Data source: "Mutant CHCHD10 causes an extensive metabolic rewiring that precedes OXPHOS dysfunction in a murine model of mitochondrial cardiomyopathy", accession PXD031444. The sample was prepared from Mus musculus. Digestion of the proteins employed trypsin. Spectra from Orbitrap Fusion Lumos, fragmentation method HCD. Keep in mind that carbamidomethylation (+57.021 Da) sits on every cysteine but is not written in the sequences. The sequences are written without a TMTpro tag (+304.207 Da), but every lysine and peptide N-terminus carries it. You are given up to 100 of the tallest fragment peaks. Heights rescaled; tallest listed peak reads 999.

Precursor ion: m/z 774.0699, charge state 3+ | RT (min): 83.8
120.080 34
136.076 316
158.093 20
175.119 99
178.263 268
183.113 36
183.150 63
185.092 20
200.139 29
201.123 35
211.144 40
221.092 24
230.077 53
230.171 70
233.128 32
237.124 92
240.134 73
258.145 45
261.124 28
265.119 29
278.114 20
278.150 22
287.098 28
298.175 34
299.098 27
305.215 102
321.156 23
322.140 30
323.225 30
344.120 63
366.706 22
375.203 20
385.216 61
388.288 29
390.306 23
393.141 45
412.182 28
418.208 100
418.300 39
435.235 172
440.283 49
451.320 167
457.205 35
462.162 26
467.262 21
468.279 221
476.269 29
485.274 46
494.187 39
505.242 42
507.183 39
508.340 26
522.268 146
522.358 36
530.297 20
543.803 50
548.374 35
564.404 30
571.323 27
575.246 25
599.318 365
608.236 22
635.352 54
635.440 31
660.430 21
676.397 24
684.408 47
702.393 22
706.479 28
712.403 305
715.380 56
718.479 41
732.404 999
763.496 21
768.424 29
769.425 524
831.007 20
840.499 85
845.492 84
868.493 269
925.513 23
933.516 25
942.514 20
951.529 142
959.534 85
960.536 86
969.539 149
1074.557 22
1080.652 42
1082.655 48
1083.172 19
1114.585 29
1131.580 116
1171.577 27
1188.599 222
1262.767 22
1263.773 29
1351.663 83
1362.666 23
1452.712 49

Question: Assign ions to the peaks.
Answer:
175.12  y1
435.24  y3
522.27  y4
635.35  y5
732.40  y6
366.71  y6(2+)
845.49  y7
959.53  y8
1074.56  y9
1131.58  y10
1188.60  y11
1351.66  y12
1452.71  y13
468.28  b1
599.32  b2
712.40  b3
769.43  b4
868.49  b5
969.54  b6
158.09  y1-NH3
321.16  y2-NH3
418.21  y3-NH3
505.24  y4-NH3
715.38  y6-NH3
942.51  y8-NH3
1171.58  y11-NH3
951.53  b6-H2O
1114.59  b7-H2O
440.28  a1
571.32  a2
684.41  a3
840.50  a5
183.11  int. VT-H2O
183.15  int. IP-CO
185.09  int. SP
201.12  int. VT
211.14  int. IP
221.09  int. YG
230.08  int. DN
233.13  int. PY-CO
237.12  int. TY-CO
240.13  int. GVT-H2O
258.15  int. GVT
261.12  int. PY
265.12  int. TY
278.11  int. YGG
287.10  int. GDN
298.18  int. PLS
322.14  int. TYG
344.12  int. GGDN
393.14  int. YGGD
136.08  imm Y
305.22  whole tag
960.54  y8 M+1

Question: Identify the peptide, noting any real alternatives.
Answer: {"YMIGVTYGGDNIPLSPYR": "confident"}

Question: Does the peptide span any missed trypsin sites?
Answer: Zero missed sites.

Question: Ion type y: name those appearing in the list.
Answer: y1, y3, y4, y5, y6, y7, y8, y9, y10, y11, y12 and y13.

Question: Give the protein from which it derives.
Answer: Filamin-B (Flnb, Q80X90), residues 1588 to 1605.

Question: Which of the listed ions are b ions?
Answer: b1, b2, b3, b4, b5 and b6.